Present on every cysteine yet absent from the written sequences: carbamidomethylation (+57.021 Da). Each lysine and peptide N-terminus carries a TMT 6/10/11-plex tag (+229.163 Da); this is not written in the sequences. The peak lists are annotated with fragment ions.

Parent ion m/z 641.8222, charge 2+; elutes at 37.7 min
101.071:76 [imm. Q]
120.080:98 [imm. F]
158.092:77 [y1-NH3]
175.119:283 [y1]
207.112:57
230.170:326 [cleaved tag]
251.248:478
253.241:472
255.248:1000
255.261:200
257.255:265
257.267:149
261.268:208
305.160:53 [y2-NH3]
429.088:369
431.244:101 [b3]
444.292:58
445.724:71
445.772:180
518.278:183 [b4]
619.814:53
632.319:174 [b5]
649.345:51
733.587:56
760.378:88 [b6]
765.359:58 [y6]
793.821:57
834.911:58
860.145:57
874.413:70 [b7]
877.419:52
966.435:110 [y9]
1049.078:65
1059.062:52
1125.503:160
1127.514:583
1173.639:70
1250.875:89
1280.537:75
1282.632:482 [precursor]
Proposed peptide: SGGSNQNSFR (prob. 0.99)
Error: +2.6 ppm | Backbone bonds with an ion: 7 of 9 | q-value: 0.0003 | Observed mass: 1281.630 Da | Stretches of unproven order: S8-F9

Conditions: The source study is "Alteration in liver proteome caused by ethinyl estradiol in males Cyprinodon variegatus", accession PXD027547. This sample is of Cyprinodon variegatus origin. enzyme=trypsin. The instrument in this experiment was LTQ Orbitrap Elite.